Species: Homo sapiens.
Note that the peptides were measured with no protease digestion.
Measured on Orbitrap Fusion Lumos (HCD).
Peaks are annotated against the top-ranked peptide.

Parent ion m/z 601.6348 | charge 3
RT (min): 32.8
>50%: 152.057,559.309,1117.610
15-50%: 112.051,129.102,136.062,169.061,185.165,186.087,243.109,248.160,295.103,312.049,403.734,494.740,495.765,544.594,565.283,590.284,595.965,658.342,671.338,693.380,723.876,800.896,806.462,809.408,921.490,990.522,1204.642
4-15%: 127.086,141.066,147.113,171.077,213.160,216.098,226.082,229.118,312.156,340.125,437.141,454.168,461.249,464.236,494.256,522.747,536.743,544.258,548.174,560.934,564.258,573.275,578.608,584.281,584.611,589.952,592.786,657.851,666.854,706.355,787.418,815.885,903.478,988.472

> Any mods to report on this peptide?
No, none to report.

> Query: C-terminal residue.
Lysine, i.e. K.

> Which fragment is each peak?
147.113: y1+ +K, 248.160: y2+ +T, 464.236: y4+ +SE, 565.283: y5+ +T, 693.380: y6+ +K, 806.462: y7+ +I, 403.734: y7++, 921.490: y8+ +D, 461.249: y8++, 1117.610: y10+ +PV, 559.309: y10++, 1204.642: y11+ +S, 666.854: y12++ +Q, 723.876: y13++ +N, 809.408: y15++ +GN, 186.087: b2+ +AN, 243.109: b3+ +G, 129.102: y1-H2O+, 903.478: y8-H2O+, 657.851: y12-H2O++, 658.342: y12-NH3++, 800.896: y15-NH3++, 169.061: b2-NH3+, 226.082: b3-NH3+, 340.125: b4-NH3+, 454.168: b5-NH3+, 216.098: internal QS, 229.118: internal DI, 312.156: internal PVD

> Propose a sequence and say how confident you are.
ANGNNQSPVDIKTSETK
Confidence: 99%